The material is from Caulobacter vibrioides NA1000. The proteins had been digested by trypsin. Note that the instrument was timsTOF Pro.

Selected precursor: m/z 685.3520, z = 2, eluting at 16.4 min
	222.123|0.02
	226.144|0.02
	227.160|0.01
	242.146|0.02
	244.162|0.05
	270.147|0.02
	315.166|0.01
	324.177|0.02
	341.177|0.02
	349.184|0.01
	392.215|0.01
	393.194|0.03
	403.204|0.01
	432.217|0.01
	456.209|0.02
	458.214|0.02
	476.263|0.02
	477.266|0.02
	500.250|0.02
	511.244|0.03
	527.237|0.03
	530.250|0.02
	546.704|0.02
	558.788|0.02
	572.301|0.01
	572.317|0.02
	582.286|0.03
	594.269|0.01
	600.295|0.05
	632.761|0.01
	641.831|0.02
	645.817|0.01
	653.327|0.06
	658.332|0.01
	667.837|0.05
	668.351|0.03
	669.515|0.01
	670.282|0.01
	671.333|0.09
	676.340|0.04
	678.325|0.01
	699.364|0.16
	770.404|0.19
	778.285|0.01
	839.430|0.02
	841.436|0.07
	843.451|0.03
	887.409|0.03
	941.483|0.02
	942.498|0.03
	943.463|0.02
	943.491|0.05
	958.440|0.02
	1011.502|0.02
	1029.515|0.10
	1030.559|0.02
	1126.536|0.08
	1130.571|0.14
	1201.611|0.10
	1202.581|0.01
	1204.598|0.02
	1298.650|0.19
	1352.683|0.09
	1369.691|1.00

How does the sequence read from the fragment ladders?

The neutral mass of the precursor (m/z 685.3520, 2+) is 1368.689 Da.

Beginning at water plus a proton (19.018), read the y ions from the C-terminus:
y2 244.162: +225.144 = possibly K + P
y 699.364: +455.202 = unidentified residues
y 770.404: +71.040 = A
y 841.436: +71.032 = A
y 942.498: +101.062 = T
y 1029.515: +87.017 = S
y 1130.571: +101.056 = T
y 1201.611: +71.040 = A
y 1298.650: +97.039 = P
The last y ion falls 71.05 short of MH+, which corresponds to A

For the b series, read from the N-terminus and start from a proton (1.007):
b 341.177: +340.170 = unidentified residues
b 600.295: +259.118 = possibly C(+57.02) + V, or K + M, or M + Q
b 671.333: +71.038 = A
b 839.430: +168.097 = possibly A + P
b 1011.502: +172.072 = possibly A + T
b 1126.536: +115.034 = D
Difference between MH+ less water and the last b ion: 225.15 = possibly K + P

That gives APATSTAA[168.097 Da][172.072 Da]D[225.144 Da]; these steps do not settle the rest.

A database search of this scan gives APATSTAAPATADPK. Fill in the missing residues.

168.097 = PA (calculated 168.090)
172.072 = TA (calculated 172.085)
225.144 = PK (calculated 225.148)
Whole peptide: calculated 1368.689 Da, measured 1368.689.

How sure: confident
Ions assigned: 222.123 (b_3-18); 244.162 (y_2); 341.177 (b_4); 456.209 (internal-PATAD); 511.244 (b_6-18); 572.301 (a_7); 582.286 (b_7-18); 600.295 (b_7); 653.327 (b_8-18); 671.333 (b_8); 676.340 (precursor-18^2); 699.364 (y_7); 770.404 (y_8); 839.430 (b_10); 841.436 (y_9); 942.498 (y_10); 1011.502 (b_12); 1029.515 (y_11); 1126.536 (b_13); 1130.571 (y_12); 1201.611 (y_13); 1298.650 (y_14); 1369.691 (precursor)